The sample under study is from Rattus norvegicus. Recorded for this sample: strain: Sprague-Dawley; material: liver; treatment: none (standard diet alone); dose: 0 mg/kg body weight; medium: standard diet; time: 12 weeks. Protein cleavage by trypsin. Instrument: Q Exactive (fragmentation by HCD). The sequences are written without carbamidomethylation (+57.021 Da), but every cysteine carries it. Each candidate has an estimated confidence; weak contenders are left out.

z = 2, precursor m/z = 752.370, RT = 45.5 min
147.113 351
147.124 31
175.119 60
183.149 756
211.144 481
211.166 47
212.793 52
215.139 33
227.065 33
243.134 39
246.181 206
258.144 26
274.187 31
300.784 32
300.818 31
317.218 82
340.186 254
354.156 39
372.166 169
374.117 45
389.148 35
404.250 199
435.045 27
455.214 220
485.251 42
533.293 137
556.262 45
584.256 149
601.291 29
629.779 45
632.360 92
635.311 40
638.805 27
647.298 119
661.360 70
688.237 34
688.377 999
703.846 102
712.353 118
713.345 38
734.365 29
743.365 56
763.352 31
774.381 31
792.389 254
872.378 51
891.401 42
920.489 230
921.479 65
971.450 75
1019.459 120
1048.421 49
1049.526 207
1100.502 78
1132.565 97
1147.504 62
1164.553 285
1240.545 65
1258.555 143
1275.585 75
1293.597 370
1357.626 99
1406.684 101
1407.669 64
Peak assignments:
y1	147.113
a2	183.149
b2	211.144
int(LE-CO)	215.139
int(LE)	243.134
y2	246.181
int(EK)	258.144
y3	317.218
b3	340.186
int(EDE)	374.117
int(CVE)	389.148
y4	404.250
b4	455.214
y5	533.293
a5	556.262
b5	584.256
b11^2+	629.779
y6	632.360
y11^2+	647.298
y12^2+	703.846
b6	712.353
precursor-H2O^2+	743.365
y7-H2O	774.381
y7	792.389
b7	872.378
y8	920.489
b8	971.450
y9	1049.526
b9	1100.502
y10	1164.553
b11-H2O	1240.545
b11	1258.555
y11-H2O	1275.585
y11	1293.597
b12	1357.626
y12	1406.684
Ranked matches:
#1 PLEDEKCVESAVK, probability 0.99
Modified residues: only the fixed ones
Molecular formula: C63H106N16O24S
Theoretical neutral mass: 1502.7287 Da
Matched intensity: 70%
Bonds covered: 12 of 12
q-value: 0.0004
Protein match: Glutathione S-transferase alpha-3 (Gsta3, P04904)
Species: Rattus norvegicus
Measured neutral mass: 1502.725 Da
Order taken from the database: none